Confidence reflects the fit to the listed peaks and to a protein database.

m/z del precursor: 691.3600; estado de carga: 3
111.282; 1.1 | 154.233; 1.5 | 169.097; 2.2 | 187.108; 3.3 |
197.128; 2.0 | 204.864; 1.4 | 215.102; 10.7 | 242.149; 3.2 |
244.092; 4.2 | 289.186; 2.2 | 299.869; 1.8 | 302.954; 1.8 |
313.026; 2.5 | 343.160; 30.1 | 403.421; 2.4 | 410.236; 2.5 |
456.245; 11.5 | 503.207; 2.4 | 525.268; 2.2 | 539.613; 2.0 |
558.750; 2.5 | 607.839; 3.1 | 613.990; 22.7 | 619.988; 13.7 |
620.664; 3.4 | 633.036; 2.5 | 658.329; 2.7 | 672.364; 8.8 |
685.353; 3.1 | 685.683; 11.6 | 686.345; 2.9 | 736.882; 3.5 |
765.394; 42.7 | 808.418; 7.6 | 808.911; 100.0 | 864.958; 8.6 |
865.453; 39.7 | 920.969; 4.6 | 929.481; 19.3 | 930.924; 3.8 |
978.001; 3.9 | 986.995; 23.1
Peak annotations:
| m/z | ion |
|---|---|
| 289.186 | y3 |
| 607.839 | y11++ |
| 672.364 | y12++ |
| 736.882 | y13++ |
| 765.394 | y14++ |
| 808.911 | y15++ |
| 865.453 | y16++ |
| 929.481 | y17++ |
| 619.988 | y17+++ |
| 986.995 | y18++ |
| 658.329 | y18+++ |
| 215.102 | b2 |
| 343.160 | b3 |
| 456.245 | b4 |
| 920.969 | y17-NH3++ |
| 525.268 | b5-H2O |
| 187.108 | a2 |
| 685.353 | parent-H2O+++ |
| 685.683 | parent-NH3+++ |
| 242.149 | internal QL |
| 244.092 | internal DQ |
Interpretation: VDQLSGEQ[+0.9840]EVLRGELEAAK - high
Formula: C87H146N24O34
Theoretical neutral mass: 2071.0433 Da
Precursor mass error: +7.2 ppm
Intensity explained: 81%
Backbone bonds with an ion: 9 of 18
From protein: C-Jun-amino-terminal kinase-interacting protein 3 (MAPK8IP3, Q9UPT6)
Taxon: Homo sapiens
Residues whose order the peaks leave open: E9-E16, A17-K19

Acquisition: The material is from Homo sapiens. Digest: trypsin. These are HCD spectra.